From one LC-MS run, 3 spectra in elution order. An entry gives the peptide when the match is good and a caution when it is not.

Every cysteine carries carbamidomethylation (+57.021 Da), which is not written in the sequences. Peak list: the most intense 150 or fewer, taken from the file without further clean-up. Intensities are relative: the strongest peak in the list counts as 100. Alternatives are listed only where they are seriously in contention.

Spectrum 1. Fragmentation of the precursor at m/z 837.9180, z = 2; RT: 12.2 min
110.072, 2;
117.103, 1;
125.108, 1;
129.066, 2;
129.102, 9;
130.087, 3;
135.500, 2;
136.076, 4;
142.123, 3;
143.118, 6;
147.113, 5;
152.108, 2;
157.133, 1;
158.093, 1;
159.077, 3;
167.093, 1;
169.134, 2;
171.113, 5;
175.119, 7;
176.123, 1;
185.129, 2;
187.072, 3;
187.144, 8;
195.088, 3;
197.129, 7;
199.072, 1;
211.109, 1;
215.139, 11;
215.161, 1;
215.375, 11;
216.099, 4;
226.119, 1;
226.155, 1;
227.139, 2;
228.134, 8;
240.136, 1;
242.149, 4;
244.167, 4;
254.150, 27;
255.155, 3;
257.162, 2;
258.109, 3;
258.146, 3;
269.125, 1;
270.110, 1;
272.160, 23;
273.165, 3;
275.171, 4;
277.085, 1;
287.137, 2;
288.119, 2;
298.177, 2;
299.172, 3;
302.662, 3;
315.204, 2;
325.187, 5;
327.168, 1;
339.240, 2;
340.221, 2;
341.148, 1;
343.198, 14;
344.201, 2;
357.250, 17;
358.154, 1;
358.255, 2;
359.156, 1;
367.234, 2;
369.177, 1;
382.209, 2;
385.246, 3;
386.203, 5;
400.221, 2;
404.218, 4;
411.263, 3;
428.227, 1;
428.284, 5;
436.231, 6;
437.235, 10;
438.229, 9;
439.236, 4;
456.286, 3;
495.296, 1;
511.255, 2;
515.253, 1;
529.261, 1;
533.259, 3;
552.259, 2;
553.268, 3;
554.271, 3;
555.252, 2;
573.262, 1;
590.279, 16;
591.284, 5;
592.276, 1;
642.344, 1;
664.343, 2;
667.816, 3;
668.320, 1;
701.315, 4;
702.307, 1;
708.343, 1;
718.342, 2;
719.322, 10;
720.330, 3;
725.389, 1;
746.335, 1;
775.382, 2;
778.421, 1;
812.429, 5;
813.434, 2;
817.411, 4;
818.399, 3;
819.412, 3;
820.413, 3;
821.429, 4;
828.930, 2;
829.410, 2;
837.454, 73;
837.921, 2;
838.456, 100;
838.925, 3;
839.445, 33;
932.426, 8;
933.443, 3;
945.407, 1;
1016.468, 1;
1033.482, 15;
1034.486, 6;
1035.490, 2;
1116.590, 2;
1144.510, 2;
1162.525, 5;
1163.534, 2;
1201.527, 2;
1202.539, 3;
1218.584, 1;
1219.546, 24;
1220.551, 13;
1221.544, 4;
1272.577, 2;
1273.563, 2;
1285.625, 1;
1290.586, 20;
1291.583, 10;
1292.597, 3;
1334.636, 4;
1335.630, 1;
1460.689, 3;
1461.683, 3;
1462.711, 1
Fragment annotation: [(147.113, "y1+"), (275.171, "y2+"), (404.218, "y3+"), (533.259, "y4+"), (590.279, "y5+"), (719.322, "y6+"), (818.399, "y7+"), (932.426, "y8+"), (1033.482, "y9+"), (1162.525, "y10+"), (1219.546, "y11+"), (1290.586, "y12+"), (1460.689, "y14+"), (215.139, "b2+"), (272.160, "b3+"), (385.246, "b4+"), (456.286, "b5+"), (642.344, "b7+"), (129.102, "y1-H2O+"), (130.087, "y1-NH3+"), (257.162, "y2-H2O+"), (258.146, "y2-NH3+"), (386.203, "y3-H2O+"), (515.253, "y4-H2O+"), (701.315, "y6-H2O+"), (1016.468, "y9-NH3+"), (1144.510, "y10-H2O+"), (1201.527, "y11-H2O+"), (1272.577, "y12-H2O+"), (1273.563, "y12-NH3+"), (197.129, "b2-H2O+"), (254.150, "b3-H2O+"), (367.234, "b4-H2O+"), (495.296, "b6-H2O+"), (725.389, "b8-H2O+"), (187.144, "a2+"), (244.167, "a3+"), (357.250, "a4+"), (428.284, "a5+"), (829.410, "p-NH3++"), (129.066, "internal AG"), (143.118, "internal GL-CO"), (157.133, "internal LA-CO"), (159.077, "internal TG"), (171.113, "internal GL"), (185.129, "internal LA"), (187.072, "internal GE"), (216.099, "internal TN"), (242.149, "internal GLA"), (258.109, "internal EQ"), (270.110, "internal GET-H2O"), (288.119, "internal GET"), (299.172, "internal GLAG"), (343.198, "internal TGLA"), (359.156, "internal AGET"), (255.155, "b3-H2O+ M+1"), (273.165, "b3+ M+1"), (344.201, "internal TGLA M+1"), (358.255, "a4+ M+1"), (591.284, "y5+ M+1"), (720.330, "y6+ M+1"), (1034.486, "y9+ M+1"), (1035.490, "y9+ M+2"), (1163.534, "y10+ M+1"), (1220.551, "y11+ M+1"), (1291.583, "y12+ M+1"), (1292.597, "y12+ M+2"), (1461.683, "y14+ M+1")]
Leading candidate: LTGLAGETNVQ[Deamidated]GEEQK
Estimated probability: 0.75
Runners-up: LTGLAGETN[Deamidated]VQGEEQK [0.20]
The doubt is over which residue is modified.
Source protein: Fructose-1,6-bisphosphatase, cytosolic (LOC100821589, I1HTQ8) | Residues: 59-74 | Species: Brachypodium distachyon | Measured neutral mass: 1673.821 Da

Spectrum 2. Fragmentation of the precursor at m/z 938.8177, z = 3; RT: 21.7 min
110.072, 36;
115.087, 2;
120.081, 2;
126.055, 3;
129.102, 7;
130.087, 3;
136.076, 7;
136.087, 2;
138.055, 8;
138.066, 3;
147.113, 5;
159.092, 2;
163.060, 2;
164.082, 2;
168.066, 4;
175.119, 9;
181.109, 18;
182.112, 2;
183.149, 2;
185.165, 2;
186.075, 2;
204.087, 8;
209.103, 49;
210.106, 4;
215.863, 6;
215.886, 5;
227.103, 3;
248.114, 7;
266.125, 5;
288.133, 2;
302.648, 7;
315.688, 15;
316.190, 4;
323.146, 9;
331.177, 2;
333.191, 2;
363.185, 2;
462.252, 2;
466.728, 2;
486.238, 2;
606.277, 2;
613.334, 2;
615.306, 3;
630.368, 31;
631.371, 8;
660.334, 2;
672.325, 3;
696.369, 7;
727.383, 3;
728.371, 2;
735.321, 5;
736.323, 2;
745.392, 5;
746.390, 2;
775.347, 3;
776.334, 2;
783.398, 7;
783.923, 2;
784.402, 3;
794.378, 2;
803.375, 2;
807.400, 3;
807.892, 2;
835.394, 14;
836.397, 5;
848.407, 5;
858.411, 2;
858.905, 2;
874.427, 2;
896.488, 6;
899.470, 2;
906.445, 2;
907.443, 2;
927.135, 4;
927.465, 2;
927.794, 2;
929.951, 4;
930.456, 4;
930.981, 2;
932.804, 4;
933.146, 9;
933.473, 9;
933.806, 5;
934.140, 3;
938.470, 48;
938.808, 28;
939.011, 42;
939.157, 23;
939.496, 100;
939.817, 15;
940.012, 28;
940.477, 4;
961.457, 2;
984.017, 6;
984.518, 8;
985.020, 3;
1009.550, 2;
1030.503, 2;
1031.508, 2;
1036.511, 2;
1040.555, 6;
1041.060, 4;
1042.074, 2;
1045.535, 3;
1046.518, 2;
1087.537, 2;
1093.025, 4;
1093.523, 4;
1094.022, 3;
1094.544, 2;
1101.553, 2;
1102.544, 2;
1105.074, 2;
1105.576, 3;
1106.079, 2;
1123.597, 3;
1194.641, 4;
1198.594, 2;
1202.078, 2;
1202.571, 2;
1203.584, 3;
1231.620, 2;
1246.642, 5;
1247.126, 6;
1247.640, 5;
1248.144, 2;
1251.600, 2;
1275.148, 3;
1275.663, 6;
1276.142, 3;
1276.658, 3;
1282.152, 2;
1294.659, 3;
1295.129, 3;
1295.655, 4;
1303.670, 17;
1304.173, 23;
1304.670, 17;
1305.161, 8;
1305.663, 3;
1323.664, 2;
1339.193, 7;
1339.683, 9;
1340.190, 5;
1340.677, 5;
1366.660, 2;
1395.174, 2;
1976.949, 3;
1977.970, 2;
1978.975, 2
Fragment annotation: [(175.119, "y1+"), (630.368, "y5+"), (315.688, "y5++"), (745.392, "y6+"), (783.923, "y13++"), (984.017, "y17++"), (1040.555, "y18++"), (1105.074, "y19++"), (1246.642, "y21++"), (1275.148, "y22++"), (1303.670, "y23++"), (1339.193, "y24++"), (209.103, "b2+"), (266.125, "b3+"), (323.146, "b4+"), (606.277, "b6+"), (735.321, "b7+"), (848.407, "b8+"), (858.411, "b16++"), (1093.025, "b20++"), (613.334, "y5-NH3+"), (727.383, "y6-H2O+"), (728.371, "y6-NH3+"), (1294.659, "y23-H2O++"), (248.114, "b3-H2O+"), (1101.553, "b11-H2O+"), (906.445, "b17-NH3++"), (1247.126, "b23-H2O++"), (181.109, "a2+"), (932.804, "p-H2O+++"), (933.146, "p-NH3+++"), (938.808, "p+++"), (486.238, "internal WELG"), (696.369, "internal PWELGL"), (110.072, "H immonium"), (159.092, "W immonium"), (182.112, "a2+ M+1"), (210.106, "b2+ M+1"), (316.190, "y5++ M+1"), (631.371, "y5+ M+1"), (736.323, "b7+ M+1"), (746.390, "y6+ M+1"), (933.473, "p-NH3+++ M+1"), (933.806, "p-NH3+++ M+2"), (934.140, "p-NH3+++ M+3"), (984.518, "y17++ M+1"), (985.020, "y17++ M+2"), (1041.060, "y18++ M+1"), (1093.523, "b20++ M+1"), (1094.022, "b20++ M+2"), (1105.576, "y19++ M+1"), (1106.079, "y19++ M+2"), (1304.173, "y23++ M+1"), (1304.670, "y23++ M+2"), (1305.161, "y23++ M+3")]
Leading candidate: HAGGPWELGLTETHQTLIQN[Deamidated]GLRER
Estimated probability: 0.98
Monoisotopic mass: 2813.4209 Da | Mass error: +3.7 ppm | Source protein: glutamate synthase (ferredoxin) (LOC100827937, I1GRK9) | Residues: 1159-1183 | Species: Brachypodium distachyon | Measured neutral mass: 2813.431 Da

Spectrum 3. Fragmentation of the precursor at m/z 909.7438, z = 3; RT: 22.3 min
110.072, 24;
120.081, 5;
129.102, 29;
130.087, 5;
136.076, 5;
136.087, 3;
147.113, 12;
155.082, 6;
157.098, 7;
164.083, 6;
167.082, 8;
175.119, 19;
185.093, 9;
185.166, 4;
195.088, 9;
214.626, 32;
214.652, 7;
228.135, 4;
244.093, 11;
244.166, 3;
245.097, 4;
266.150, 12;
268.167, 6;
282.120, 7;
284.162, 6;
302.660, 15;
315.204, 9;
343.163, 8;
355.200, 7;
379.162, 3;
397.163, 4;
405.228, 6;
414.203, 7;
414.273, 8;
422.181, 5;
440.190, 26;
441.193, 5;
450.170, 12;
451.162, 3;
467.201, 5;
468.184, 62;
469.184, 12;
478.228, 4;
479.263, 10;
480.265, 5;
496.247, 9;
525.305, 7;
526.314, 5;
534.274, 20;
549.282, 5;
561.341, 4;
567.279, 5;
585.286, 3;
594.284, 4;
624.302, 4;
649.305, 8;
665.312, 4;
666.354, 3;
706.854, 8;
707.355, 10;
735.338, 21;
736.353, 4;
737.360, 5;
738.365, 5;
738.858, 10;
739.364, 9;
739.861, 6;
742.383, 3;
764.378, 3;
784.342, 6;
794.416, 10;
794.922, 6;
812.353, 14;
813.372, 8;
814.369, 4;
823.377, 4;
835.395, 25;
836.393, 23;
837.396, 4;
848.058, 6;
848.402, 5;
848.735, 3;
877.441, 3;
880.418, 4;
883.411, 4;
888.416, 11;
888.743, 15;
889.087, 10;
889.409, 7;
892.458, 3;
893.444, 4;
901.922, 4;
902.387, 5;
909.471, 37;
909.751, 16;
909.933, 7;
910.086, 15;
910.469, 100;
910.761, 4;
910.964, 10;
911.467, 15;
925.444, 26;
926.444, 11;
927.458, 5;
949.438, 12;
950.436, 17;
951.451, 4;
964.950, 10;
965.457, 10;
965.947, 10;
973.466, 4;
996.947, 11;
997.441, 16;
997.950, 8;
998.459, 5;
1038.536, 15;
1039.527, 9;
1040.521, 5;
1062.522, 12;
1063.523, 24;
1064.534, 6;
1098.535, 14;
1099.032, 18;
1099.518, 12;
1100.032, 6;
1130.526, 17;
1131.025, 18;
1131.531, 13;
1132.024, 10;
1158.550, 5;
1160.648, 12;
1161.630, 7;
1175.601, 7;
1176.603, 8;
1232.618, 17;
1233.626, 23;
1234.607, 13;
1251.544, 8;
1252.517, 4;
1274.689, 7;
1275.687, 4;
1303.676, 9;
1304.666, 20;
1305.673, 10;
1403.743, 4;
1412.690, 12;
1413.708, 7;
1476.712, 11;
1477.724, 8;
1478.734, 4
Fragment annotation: [(175.119, "y1+"), (405.228, "y3+"), (534.274, "y4+"), (649.305, "y5+"), (812.353, "y6+"), (925.444, "y7+"), (1038.536, "y8+"), (1175.601, "y9+"), (1232.618, "y10+"), (1476.712, "y12+"), (738.858, "y12++"), (996.947, "y17++"), (1130.526, "y20++"), (468.184, "b5+"), (735.338, "b8+"), (1251.544, "b13+"), (1158.550, "y9-NH3+"), (706.854, "y12-CH4SO++"), (964.950, "y17-CH4SO++"), (1098.535, "y20-CH4SO++"), (450.170, "b5-H2O+"), (451.162, "b5-NH3+"), (949.438, "b19-H2O++"), (440.190, "a5+"), (707.355, "a8+"), (888.416, "p-CH4SO+++"), (909.751, "p+++"), (268.167, "internal PGL"), (282.120, "internal SGH"), (110.072, "H immonium"), (136.076, "Y immonium"), (441.193, "a5+ M+1"), (469.184, "b5+ M+1"), (739.364, "y12++ M+1"), (739.861, "y12++ M+2"), (888.743, "p-CH4SO+++ M+1"), (910.086, "p+++ M+1"), (926.444, "y7+ M+1"), (965.457, "y17-CH4SO++ M+1"), (997.441, "y17++ M+1"), (997.950, "y17++ M+2"), (998.459, "y17++ M+3"), (1099.032, "y20-CH4SO++ M+1"), (1131.025, "y20++ M+1"), (1131.531, "y20++ M+2"), (1132.024, "y20++ M+3"), (1176.603, "y9+ M+1"), (1233.626, "y10+ M+1"), (1477.724, "y12+ M+1"), (1478.734, "y12+ M+2")]
Leading candidate: AN[Deamidated]SGHPGLPMGCAPM[Oxidation]GHILYDEVMR
Estimated probability: 0.95
Monoisotopic mass: 2726.2073 Da | Mass error: +0.8 ppm | Source protein: transketolase (LOC100837200, I1H1V5) | Residues: 100-124 | Species: Brachypodium distachyon | Measured neutral mass: 2726.210 Da

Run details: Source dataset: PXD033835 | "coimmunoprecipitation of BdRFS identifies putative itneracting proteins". This one is from Brachypodium distachyon. The peptides result from digestion with trypsin. Which instrument and fragmentation? Q Exactive HF and HCD.